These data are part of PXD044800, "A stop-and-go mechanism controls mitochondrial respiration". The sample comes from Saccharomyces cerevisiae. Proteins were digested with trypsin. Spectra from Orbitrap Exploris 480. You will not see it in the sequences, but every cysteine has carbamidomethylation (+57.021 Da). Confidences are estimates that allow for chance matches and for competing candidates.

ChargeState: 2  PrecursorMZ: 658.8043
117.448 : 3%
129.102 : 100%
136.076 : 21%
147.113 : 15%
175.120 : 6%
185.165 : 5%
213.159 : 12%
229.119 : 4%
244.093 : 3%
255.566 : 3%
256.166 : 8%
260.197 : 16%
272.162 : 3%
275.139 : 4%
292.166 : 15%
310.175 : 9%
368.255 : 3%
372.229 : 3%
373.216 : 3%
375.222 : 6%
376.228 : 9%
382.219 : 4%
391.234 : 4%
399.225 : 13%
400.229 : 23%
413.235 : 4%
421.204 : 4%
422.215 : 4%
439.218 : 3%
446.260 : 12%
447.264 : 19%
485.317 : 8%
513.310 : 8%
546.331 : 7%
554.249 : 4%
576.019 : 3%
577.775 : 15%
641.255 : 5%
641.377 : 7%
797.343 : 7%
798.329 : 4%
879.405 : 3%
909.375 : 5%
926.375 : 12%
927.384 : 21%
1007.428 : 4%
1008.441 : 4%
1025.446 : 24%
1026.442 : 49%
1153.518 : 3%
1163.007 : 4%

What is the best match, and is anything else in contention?
YKVENEDQ[Deamidated]YK (98%)

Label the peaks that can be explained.
| m/z | ion |
|---|---|
| 147.11 | y1 |
| 310.18 | y2 |
| 439.22 | y3 |
| 554.25 | y4 |
| 797.34 | y6 |
| 926.38 | y7 |
| 1025.45 | y8 |
| 1153.52 | y9 |
| 292.17 | b2 |
| 391.23 | b3 |
| 1007.43 | b8 |
| 129.10 | y1-H2O |
| 275.14 | b2-NH3 |
| 136.08 | immonium Y |

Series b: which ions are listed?
b2, b3 and b8.